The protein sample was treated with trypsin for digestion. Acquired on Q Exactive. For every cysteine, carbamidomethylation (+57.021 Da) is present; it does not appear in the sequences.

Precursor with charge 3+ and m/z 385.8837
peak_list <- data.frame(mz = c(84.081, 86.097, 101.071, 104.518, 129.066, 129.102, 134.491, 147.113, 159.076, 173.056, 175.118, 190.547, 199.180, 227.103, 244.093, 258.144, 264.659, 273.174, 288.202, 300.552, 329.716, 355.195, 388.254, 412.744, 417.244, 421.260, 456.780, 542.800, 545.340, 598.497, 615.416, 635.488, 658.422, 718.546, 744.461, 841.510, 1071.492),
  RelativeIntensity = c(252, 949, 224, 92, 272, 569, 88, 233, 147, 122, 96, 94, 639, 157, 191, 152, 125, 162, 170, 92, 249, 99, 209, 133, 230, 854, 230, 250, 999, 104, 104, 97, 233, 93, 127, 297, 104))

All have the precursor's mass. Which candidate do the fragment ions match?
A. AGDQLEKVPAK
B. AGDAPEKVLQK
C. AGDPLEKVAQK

B fits best. Totals of matched b and y ions: 5 for A, 10 for B and 5 for C.

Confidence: 99%
Annotated peaks:
ion	m/z
immonium K-NH3	84.08
immonium L/I	86.10
a2	101.07
b2	129.07
y1-H2O	129.10
y1	147.11
internal GD	173.06
internal PE	227.10
b3	244.09
y2-NH3	258.14
internal PEK	355.20
y3	388.25
y7-NH3++	412.74
y7++	421.26
y8++	456.78
y10++	542.80
y5	615.42
y6	744.46
y7	841.51